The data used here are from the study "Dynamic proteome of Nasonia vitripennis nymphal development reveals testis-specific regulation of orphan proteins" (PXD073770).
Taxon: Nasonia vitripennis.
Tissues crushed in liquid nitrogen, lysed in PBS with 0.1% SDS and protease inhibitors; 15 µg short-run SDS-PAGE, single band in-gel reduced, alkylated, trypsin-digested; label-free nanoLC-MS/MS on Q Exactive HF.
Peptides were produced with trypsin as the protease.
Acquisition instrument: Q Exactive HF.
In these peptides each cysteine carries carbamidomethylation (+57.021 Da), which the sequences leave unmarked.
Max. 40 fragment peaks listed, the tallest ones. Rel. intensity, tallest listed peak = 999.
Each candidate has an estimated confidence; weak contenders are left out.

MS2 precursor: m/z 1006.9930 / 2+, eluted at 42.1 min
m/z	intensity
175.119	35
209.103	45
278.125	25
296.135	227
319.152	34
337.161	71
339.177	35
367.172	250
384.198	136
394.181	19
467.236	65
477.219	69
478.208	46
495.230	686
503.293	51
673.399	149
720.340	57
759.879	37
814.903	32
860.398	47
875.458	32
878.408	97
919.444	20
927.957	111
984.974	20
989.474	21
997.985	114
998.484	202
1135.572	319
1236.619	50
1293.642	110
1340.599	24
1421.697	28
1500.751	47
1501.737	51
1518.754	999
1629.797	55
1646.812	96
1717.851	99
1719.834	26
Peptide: TGHAQPQGTPYSDAVSQLR (0.99)
Molecular formula: C85H133N27O30
Error: +0.1 ppm
Share of listed intensity explained: 94%
From protein: Uncharacterized protein (A0A7M7G0T6)
Position in protein: 89-107
Taxon: Nasonia vitripennis
Measured neutral mass: 2011.971 Da
Stretches of unproven order: T1-G2, P10-Y11, S12-D13, A14-V15, S16-L18
What each peak is:
- 175.119: y1
- 503.293: y4
- 673.399: y6
- 875.458: y8
- 1135.572: y10
- 1236.619: y11
- 1293.642: y12
- 1421.697: y13
- 1518.754: y14
- 759.879: y14 2+
- 1646.812: y15
- 1717.851: y16
- 927.957: y17 2+
- 296.135: b3
- 367.172: b4
- 495.230: b5
- 720.340: b7
- 878.408: b9
- 1500.751: y14-H2O
- 1501.737: y14-NH3
- 1629.797: y15-NH3
- 814.903: y15-H2O 2+
- 919.444: y17-NH3 2+
- 278.125: b3-H2O
- 477.219: b5-H2O
- 478.208: b5-NH3
- 860.398: b9-H2O
- 339.177: a4
- 467.236: a5
- 997.985: precursor-H2O 2+
- 998.484: precursor-NH3 2+
- 209.103: internal HA
- 337.161: internal HAQ
- 394.181: internal GHAQ